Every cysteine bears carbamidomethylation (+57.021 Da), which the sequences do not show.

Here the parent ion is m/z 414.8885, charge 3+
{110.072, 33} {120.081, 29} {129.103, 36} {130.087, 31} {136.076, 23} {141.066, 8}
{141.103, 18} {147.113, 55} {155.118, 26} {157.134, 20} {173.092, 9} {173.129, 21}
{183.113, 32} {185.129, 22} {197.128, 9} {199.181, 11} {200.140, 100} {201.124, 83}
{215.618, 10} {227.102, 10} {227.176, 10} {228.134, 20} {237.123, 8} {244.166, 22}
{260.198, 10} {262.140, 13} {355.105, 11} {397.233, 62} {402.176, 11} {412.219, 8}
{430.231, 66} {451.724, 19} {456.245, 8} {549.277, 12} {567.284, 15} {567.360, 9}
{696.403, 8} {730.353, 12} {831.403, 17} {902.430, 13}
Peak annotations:
mz,ion
147.113,y1 +K
262.140,y2 +D
430.231,y4 +PA
215.618,y4++
567.284,y5 +H
730.353,y6 +Y
831.403,y7 +T
902.430,y8 +A
451.724,y8++
228.134,b2 +NI
129.103,y1-H2O
130.087,y1-NH3
412.219,y4-H2O
549.277,y5-H2O
200.140,a2
157.134,LA-CO internal
173.092,AT internal
185.129,LA internal
199.181,IL-CO internal
227.176,IL internal
402.176,TYH internal
110.072,imm(H)
136.076,imm(Y)
Likeliest peptide: NILATYHPADK (high, 99%)
Mods: none
Calculated mass: 1241.6404 Da
Intensity explained: 60%
Backbone bonds with an ion: 8 of 10
Observed mass: 1241.644 Da
Stretches of unproven order: N1-I2, P8-A9

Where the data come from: The analysed material came from Homo sapiens. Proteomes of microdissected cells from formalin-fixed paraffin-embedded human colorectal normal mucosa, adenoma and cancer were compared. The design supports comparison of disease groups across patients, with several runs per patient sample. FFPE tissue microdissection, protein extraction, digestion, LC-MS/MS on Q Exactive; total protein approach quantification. Experimental condition: material: colorectal tissue, microdissected cells (FFPE); clinical group: cancer. Fragmentation was done with HCD.